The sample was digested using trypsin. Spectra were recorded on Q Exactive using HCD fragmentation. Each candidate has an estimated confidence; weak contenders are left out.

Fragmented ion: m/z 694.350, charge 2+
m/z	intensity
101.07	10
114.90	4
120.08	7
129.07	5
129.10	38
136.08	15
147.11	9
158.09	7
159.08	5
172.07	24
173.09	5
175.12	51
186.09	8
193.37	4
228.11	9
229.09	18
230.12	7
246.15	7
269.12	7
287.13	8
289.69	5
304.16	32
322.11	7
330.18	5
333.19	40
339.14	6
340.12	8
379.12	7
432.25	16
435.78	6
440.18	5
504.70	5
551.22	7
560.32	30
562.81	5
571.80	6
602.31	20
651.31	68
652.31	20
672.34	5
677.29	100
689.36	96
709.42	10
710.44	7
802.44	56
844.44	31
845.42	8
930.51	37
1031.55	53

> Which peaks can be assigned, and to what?
Imm-Q (101.07); y1-17 (158.09); int. SA (159.08); b2 (172.07); y1 (175.12); int. GQ (186.09); b3 (229.09); y2 (246.15); int. GQT-18 (269.12); int. GQT (287.13); y3 (333.19); b4-18 (339.14); b4-17 (340.12); y4 (432.25); y5 (560.32); y10-17^2+ (571.80); y6-17 (672.34); y6 (689.36); y7 (802.44); y8 (930.51); y9 (1031.55)

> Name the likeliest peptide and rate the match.
GNGQTQIEQVSAR
Est. probability: 99%